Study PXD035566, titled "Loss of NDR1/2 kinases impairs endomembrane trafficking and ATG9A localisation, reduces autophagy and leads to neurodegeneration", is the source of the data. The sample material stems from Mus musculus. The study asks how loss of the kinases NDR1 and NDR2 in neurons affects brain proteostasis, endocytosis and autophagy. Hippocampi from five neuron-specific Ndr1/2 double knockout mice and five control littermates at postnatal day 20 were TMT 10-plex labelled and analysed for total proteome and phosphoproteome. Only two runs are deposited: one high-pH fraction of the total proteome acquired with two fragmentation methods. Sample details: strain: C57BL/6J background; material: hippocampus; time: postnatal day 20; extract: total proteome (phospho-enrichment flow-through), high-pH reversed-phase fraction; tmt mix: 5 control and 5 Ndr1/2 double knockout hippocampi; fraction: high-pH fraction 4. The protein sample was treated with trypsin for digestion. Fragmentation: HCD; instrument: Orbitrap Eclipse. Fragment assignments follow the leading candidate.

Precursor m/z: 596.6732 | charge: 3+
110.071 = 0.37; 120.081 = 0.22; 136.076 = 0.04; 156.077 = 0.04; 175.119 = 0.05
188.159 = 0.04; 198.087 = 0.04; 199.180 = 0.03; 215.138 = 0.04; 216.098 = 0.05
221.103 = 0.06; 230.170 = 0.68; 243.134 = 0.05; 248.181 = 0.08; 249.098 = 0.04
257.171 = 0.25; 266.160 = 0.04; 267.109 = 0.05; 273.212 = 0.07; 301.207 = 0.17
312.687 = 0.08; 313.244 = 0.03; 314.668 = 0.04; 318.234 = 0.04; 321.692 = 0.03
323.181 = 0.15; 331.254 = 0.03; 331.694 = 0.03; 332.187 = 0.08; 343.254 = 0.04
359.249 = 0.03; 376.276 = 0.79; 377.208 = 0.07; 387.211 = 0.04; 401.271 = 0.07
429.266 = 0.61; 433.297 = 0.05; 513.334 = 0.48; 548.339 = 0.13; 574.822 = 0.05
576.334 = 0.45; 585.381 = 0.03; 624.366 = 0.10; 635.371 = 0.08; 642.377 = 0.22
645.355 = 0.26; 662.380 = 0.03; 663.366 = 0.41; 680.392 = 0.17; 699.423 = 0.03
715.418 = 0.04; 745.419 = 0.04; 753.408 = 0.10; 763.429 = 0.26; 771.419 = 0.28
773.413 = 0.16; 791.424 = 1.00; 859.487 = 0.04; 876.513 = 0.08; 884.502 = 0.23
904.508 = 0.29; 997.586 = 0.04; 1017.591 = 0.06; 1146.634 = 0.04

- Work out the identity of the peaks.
  376.276: y1, 513.334: y2, 257.171: y2++, 642.377: y3, 321.692: y3++, 771.419: y4, 884.502: y5, 997.586: y6, 301.207: b1, 429.266: b2, 576.334: b3, 663.366: b4, 791.424: b5, 904.508: b6, 1017.591: b7, 1146.634: b8, 359.249: y1-NH3, 624.366: y3-H2O, 312.687: y3-H2O++, 753.408: y4-H2O, 377.208: y4-H2O++, 645.355: b4-H2O, 773.413: b5-H2O, 273.212: a1, 401.271: a2, 548.339: a3, 635.371: a4, 763.429: a5, 876.513: a6, 198.087: int. SQ-H2O, 215.138: int. LE-CO, 216.098: int. SQ, 243.134: int. LE, 249.098: int. EH-H2O, 267.109: int. EH, 110.071: imm H, 120.081: imm F, 230.170: whole tag

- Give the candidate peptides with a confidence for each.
  [TMT6plex]-AQFSQILEEHK[TMT6plex]
Confidence: 0.99
Close rivals: none found

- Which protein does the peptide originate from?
  SH3 domain-binding protein 5-like (Sh3bp5l, Q99LH9), residues 230 to 240 (shared; other genes: 1).

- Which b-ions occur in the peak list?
  b1, b2, b3, b4, b5, b6, b7 and b8.

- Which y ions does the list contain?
  y1, y2, y3, y4, y5 and y6.

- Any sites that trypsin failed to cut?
  It has none.